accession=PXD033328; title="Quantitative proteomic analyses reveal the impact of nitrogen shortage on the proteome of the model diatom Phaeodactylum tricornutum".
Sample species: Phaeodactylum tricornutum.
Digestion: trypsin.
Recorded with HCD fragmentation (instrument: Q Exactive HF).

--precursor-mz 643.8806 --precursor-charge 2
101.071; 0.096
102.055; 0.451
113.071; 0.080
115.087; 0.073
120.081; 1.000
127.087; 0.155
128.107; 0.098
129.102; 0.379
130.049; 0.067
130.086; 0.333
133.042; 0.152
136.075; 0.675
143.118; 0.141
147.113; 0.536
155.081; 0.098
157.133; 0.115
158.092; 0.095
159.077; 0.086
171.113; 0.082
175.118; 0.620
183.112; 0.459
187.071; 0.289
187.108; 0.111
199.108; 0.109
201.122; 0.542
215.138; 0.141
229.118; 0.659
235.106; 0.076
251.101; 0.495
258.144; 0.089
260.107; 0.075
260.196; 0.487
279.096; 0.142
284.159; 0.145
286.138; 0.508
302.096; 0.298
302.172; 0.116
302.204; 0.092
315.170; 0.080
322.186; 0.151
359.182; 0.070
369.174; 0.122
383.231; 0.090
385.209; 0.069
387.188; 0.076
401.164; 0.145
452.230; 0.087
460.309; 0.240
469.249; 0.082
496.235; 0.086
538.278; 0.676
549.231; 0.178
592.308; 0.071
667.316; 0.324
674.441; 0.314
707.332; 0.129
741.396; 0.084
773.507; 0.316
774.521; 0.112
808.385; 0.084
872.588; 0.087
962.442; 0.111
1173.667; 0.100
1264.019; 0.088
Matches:
* LDGEVVTLSIIK [confident, 99%]
Mods: none
Calculated mass: 1285.7493 Da
Precursor error: -2.1 ppm
Explained intensity: 42%
Cleavages seen: 9 of 11
Protein match: Uncharacterized protein (PTTT1_LOCUS10412, A0A8J9TGJ5)
Organism: Phaeodactylum tricornutum
Neutral mass: 1285.747 Da
Residues the ladder does not order: T7-L8, S9-I10
Peaks accounted for:
101.071; 0.096 ?
102.055; 0.451 imm E
113.071; 0.080 ?
115.087; 0.073 ?
120.081; 1.000 ?
127.087; 0.155 ?
128.107; 0.098 ?
129.102; 0.379 y1-H2O
130.049; 0.067 ?
130.086; 0.333 y1-NH3
133.042; 0.152 ?
136.075; 0.675 ?
143.118; 0.141 ?
147.113; 0.536 y1
155.081; 0.098 ?
157.133; 0.115 ?
158.092; 0.095 ?
159.077; 0.086 ?
171.113; 0.082 ?
175.118; 0.620 ?
183.112; 0.459 ?
187.071; 0.289 ?
187.108; 0.111 ?
199.108; 0.109 ?
201.122; 0.542 a2
215.138; 0.141 ?
229.118; 0.659 b2
235.106; 0.076 ?
251.101; 0.495 ?
258.144; 0.089 a3
260.107; 0.075 ?
260.196; 0.487 y2
279.096; 0.142 ?
284.159; 0.145 int TLS-H2O
286.138; 0.508 b3
302.096; 0.298 int DGE
302.172; 0.116 int TLS
302.204; 0.092 ?
315.170; 0.080 ?
322.186; 0.151 ?
359.182; 0.070 ?
369.174; 0.122 ?
383.231; 0.090 ?
385.209; 0.069 int GEVV
387.188; 0.076 ?
401.164; 0.145 int DGEV
452.230; 0.087 ?
460.309; 0.240 y4
469.249; 0.082 ?
496.235; 0.086 b5-H2O
538.278; 0.676 ?
549.231; 0.178 ?
592.308; 0.071 ?
667.316; 0.324 ?
674.441; 0.314 y6
707.332; 0.129 ?
741.396; 0.084 ?
773.507; 0.316 y7
774.521; 0.112 ?
808.385; 0.084 ?
872.588; 0.087 y8
962.442; 0.111 ?
1173.667; 0.100 y11
1264.019; 0.088 ?